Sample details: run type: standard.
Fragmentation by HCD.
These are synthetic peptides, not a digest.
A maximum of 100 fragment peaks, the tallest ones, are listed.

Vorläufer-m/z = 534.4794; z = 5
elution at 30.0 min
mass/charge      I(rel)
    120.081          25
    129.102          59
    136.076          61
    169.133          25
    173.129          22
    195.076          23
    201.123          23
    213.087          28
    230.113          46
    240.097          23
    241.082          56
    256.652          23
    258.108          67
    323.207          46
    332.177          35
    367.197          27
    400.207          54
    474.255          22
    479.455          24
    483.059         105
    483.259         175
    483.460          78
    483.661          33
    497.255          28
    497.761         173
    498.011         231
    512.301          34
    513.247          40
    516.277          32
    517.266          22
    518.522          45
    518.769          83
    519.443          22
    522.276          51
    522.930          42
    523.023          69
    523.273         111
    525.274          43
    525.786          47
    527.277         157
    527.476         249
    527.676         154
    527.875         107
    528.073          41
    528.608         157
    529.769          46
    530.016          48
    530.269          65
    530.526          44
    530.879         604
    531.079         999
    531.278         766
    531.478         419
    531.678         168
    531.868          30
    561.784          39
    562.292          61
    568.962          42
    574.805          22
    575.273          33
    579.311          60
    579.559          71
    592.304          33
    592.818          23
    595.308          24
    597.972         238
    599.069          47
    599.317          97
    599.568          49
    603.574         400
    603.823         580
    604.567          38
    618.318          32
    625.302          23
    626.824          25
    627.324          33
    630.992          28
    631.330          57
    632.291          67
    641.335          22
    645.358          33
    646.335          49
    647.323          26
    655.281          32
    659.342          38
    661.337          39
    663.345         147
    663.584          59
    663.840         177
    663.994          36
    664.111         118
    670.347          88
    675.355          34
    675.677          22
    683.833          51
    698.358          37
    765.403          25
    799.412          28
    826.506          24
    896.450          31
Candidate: QEPPKTPVSSLRPEPPETGESHLR (fairly high, 90%)
Modifications: none
Precursor mass error: -0.4 ppm
Stretches of unproven order: Q1-E2, P3-T6, S10-E14, P16-E17, S21-R24
Annotated peaks:
ion	m/z
parent-17(5+)	531.079
parent-17(5+) iso1	531.278
parent-18(5+)	530.879
parent-17(5+) iso2	531.478
y16(3+)	597.972
y22(5+) iso1	483.259
parent-17(5+) iso3	531.678
y18(3+)	663.345
y22(5+)	483.059
y22(5+) iso2	483.460
b2	258.108
b5-18	562.292
y17(3+) iso1	631.330
b2-17	241.082
y7(2+)	400.207
a2	230.113
int(PPK)	323.207
y15(3+)	568.962
y9(2+)	513.247
y10(2+)	561.784
y6	698.358
b6-18(2+)	332.177
y4	512.301
y22(5+) iso3	483.661
b14(3+)	516.277
y16(2+)	896.450
y7	799.412
y17(3+)	630.992
b14-17(2+)	765.403
b2-18	240.097
y4(2+)	256.652
b10-18(2+)	517.266
y5	641.335